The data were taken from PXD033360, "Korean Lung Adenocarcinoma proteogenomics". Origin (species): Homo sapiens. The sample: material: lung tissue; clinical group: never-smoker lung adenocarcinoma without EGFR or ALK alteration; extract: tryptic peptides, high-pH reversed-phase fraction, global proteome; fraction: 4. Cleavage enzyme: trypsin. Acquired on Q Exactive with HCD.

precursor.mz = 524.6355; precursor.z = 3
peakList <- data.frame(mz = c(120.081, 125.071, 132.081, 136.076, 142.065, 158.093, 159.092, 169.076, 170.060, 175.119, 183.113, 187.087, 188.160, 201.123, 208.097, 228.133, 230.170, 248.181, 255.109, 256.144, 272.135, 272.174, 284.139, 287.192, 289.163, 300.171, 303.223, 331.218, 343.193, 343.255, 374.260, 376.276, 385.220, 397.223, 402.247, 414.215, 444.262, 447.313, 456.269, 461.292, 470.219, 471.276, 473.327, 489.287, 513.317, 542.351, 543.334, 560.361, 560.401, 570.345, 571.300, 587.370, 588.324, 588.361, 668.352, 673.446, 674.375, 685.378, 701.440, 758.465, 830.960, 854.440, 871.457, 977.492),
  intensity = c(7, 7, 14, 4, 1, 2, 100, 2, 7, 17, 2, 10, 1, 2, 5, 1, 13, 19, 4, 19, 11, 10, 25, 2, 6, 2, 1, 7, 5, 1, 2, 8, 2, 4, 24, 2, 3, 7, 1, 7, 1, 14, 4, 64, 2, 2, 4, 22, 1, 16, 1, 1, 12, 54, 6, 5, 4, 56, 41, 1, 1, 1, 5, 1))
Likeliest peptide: [TMT6plex]-TASVLWPWINR
ID confidence: 99%
Modifications: a TMT 6/10/11-plex tag on the N-terminus
Molecular formula: C72[13C]4H115N18[15N]O17
Calculated mass: 1570.8823 Da
Precursor error: +1.5 ppm
Explained intensity: 78%
Backbone bonds with an ion: 8 of 10
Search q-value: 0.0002
Neutral mass: 1570.885 Da
Annotated peaks: 158.093 [y1-NH3], 159.092 [imm(W)], 175.119 [y1], 228.133 [internal-IN], 230.170 [tag ion], 256.144 [internal-WP-CO], 272.135 [y2-NH3], 272.174 [internal-LW-CO], 284.139 [internal-WP], 289.163 [y2], 300.171 [internal-LW], 303.223 [a1], 331.218 [b1], 343.193 [y5(2+)], 374.260 [a2], 385.220 [y3-NH3], 397.223 [internal-LWP], 414.215 [internal-WIN], 461.292 [a3], 470.219 [internal-WPW], 471.276 [b3-H2O], 489.287 [b3], 560.361 [a4], 570.345 [b4-H2O], 571.300 [y4-NH3], 588.324 [y4], 588.361 [b4], 668.352 [y5-NH3], 673.446 [a5], 685.378 [y5], 701.440 [b5], 871.457 [y6]